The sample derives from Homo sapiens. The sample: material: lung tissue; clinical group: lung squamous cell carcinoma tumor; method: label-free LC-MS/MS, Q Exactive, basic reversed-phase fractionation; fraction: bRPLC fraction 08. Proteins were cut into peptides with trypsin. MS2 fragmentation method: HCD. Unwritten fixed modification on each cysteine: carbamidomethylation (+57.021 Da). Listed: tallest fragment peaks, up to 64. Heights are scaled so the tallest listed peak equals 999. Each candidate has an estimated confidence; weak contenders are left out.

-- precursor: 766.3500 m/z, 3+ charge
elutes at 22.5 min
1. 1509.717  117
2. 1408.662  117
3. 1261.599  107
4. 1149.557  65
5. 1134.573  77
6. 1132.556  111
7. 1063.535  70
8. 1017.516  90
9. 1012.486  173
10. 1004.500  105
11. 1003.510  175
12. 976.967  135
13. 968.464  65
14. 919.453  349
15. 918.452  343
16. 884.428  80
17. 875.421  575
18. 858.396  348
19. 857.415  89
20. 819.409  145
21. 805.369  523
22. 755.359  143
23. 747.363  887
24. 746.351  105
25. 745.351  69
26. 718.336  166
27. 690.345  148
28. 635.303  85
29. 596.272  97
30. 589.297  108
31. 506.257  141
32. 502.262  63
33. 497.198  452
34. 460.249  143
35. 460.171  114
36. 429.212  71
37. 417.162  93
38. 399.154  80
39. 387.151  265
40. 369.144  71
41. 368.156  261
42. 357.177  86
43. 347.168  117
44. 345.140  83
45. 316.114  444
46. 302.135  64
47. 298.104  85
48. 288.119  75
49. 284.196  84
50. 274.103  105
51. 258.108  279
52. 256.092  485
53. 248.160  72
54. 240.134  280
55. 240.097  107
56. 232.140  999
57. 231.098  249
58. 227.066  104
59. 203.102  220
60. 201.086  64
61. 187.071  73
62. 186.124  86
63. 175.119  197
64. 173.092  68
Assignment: [+43.0058]-TEADAEKTFEEKQGTEIDGR - fairly high, 90%
Modified residues: carbamylation on the N-terminus
Molecular formula: C94H149N27O40
Theoretical neutral mass: 2296.0455 Da
Precursor mass error: -7.5 ppm
From protein: Nucleolin (NCL, P19338)
Protein positions: 438-457
Measured neutral mass: 2296.028 Da
Order not fixed by the main ion series: A5-E6
Peak assignments:
  232.14 y2
  747.36 y7
  875.42 y8
  256.09 b2-H2O
  316.11 int(EAD)
  919.45 y16++
  858.40 y8-NH3
  258.11 int(ADA)
  387.15 int(EADA)
  231.10 int(TE)
  203.10 int(TE-CO)
  175.12 y1
  1003.51 y9
  1012.49 y18++
  718.34 y19+++
  690.35 y6
  819.41 y14++
  755.36 y13++
  460.25 y4
  506.26 int(EKTF)
  976.97 y17++
  1509.72 y13
  347.17 y3
  1408.66 y12
  460.17 b4
  1132.56 y10
  589.30 y5
  1261.60 y11
  746.35 y13-H2O++
  274.10 b2
  857.42 y8-H2O
  298.10 int(EAD-H2O)
  345.14 b3
  288.12 int(GTE)
  187.07 int(AD)
  429.21 y8-H2O++
  173.09 int(EA-CO)
  968.46 y17-NH3++
  201.09 int(EA)
  502.26 y9++